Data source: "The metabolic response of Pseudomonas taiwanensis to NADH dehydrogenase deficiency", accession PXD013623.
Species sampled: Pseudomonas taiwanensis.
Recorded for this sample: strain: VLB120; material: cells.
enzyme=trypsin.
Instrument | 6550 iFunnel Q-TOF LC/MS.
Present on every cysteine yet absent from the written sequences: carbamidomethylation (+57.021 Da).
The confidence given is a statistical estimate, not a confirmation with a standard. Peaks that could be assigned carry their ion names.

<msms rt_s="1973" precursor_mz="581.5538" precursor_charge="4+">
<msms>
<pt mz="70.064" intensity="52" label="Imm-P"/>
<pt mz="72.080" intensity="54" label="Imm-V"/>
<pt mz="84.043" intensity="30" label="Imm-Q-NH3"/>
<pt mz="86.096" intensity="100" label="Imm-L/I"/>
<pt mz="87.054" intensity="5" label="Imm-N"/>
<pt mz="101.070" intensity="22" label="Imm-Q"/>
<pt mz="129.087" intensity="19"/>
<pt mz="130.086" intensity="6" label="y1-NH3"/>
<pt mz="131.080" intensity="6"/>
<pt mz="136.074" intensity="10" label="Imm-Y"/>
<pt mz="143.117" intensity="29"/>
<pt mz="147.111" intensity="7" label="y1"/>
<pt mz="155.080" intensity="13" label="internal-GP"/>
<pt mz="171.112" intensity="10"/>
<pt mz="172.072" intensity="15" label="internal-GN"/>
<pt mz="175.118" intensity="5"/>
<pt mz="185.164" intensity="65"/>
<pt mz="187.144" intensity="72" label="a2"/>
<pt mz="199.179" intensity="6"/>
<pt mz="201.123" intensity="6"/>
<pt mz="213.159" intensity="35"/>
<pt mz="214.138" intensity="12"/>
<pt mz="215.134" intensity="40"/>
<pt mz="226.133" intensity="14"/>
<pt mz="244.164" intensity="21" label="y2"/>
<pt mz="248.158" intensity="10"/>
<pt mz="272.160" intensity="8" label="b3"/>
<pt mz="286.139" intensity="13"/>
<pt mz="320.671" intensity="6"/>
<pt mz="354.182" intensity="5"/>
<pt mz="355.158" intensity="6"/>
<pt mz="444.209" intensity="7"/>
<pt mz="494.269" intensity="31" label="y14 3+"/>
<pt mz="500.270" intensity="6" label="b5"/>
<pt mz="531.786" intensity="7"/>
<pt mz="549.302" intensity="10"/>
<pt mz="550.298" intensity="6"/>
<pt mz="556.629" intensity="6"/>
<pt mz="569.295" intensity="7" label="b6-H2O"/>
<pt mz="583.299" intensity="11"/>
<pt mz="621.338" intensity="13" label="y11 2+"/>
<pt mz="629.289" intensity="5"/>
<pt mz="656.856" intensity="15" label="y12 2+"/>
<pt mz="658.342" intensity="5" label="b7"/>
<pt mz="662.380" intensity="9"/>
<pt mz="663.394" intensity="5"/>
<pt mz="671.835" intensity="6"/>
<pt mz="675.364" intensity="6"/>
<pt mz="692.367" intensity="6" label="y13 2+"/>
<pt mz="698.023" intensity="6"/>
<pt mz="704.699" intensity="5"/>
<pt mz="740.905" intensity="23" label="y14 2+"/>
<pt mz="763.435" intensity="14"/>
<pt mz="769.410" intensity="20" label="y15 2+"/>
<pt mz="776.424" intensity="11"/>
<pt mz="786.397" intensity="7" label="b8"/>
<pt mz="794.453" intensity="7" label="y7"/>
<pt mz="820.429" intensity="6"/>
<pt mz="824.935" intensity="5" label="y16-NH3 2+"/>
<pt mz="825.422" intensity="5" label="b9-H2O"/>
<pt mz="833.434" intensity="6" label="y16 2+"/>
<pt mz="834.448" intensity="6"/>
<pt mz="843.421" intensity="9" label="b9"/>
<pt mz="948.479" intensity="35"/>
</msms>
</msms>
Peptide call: TIGLDSAQGPAAGNYIADHVKPK [very high]
Mods: none; Elemental formula: C102H163N29O33; Calculated mass: 2322.1968 Da; Precursor mass error: -4.6 ppm; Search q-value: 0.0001; Stretches of unproven order: T1-G3, L4-D5, S6-A7, G13-I16, A17-K21
Looks chimeric with: GLDITLTTTAR (2+, m/z 581.32): 171.112 b2, 175.118 y1, 286.139 b3, 549.302 y5, 662.380 y6, 763.435 y7